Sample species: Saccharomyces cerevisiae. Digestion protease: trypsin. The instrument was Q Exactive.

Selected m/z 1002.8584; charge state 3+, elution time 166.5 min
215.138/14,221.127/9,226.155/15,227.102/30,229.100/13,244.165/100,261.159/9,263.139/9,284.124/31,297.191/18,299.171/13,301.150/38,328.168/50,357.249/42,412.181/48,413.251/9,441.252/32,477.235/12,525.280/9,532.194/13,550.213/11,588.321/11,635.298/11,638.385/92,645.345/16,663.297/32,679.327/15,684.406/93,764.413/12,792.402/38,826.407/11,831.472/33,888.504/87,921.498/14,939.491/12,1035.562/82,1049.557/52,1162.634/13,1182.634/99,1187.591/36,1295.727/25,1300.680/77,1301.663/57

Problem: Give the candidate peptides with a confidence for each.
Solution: ITFDGEPAKLDLPEGQLFFGFPMVLPK
Conf.: 99%

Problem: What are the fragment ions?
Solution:
- 215.138: b2
- 226.155: y2-H2O
- 227.102: int EP
- 229.100: int PM
- 244.165: y2
- 261.159: int LF
- 284.124: int GEP
- 297.191: int PAK
- 299.171: int GQL
- 328.168: int PMV
- 357.249: y3
- 412.181: int PEGQ
- 441.252: int PMVL
- 477.235: b4
- 635.298: a6
- 638.385: int PAKLDL
- 663.297: b6
- 684.406: y6
- 792.402: b15^2
- 831.472: y7
- 888.504: y8
- 1035.562: y9
- 1182.634: y10
- 1187.591: b11
- 1295.727: y11
- 1300.680: b12

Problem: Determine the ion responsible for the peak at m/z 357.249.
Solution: The ion y3 gives the peak at m/z 357.249; it corresponds to the last 3 residues (LPK), charge 1+.

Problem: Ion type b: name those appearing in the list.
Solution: b2, b4, b6, b11, b12 and b15.

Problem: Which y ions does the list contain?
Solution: y2, y3, y6, y7, y8, y9, y10 and y11.